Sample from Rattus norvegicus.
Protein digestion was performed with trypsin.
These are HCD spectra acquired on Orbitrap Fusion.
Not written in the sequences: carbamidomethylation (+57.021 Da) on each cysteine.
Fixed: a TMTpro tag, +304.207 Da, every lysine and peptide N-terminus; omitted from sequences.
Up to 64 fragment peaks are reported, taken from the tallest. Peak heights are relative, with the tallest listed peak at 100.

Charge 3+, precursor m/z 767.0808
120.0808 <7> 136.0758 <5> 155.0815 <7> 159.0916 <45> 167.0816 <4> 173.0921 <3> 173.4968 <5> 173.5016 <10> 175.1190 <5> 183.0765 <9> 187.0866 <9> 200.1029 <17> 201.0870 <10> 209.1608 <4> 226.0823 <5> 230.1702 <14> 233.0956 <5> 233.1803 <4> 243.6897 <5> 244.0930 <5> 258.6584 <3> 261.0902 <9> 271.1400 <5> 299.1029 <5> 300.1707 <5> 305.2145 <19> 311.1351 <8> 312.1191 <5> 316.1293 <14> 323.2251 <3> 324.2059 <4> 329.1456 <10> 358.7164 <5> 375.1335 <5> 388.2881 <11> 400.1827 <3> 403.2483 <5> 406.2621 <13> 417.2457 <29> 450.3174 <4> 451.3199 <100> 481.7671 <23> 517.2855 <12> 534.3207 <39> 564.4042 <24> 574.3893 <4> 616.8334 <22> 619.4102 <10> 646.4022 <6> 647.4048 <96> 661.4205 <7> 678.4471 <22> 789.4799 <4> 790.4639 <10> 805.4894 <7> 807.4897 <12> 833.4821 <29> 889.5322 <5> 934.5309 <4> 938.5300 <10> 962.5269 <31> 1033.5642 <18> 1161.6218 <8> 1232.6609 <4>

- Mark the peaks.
  451.3199: y1+ +K
564.4042: y2+ +I
678.4471: y3+ +N
807.4897: y4+ +E
938.5300: y5+ +M
406.2621: b1+ +T
534.3207: b2+ +Q
647.4048: b3+ +L
833.4821: b4+ +W
962.5269: b5+ +E
1033.5642: b6+ +A
1161.6218: b7+ +Q
1232.6609: b8+ +A
661.4205: y3-NH3+
789.4799: y4-H2O+
790.4639: y4-NH3+
619.4102: a3+
805.4894: a4+
934.5309: a5+
173.0921: int(EA-CO)
183.0765: int(EA-H2O)
200.1029: int(AQ)
201.0870: int(EA)
226.0823: int(EN-H2O)
233.0956: int(EM-CO)
244.0930: int(EN)
261.0902: int(EM)
271.1400: int(AQA)
300.1707: int(LW)
311.1351: int(EAQ-H2O)
316.1293: int(WE)
329.1456: int(EAQ)
375.1335: int(MEN)
400.1827: int(EAQA)
159.0916: imm(W)
305.2145: tag ion

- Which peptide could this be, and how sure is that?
  TQLWEAQAEMENIK - 99%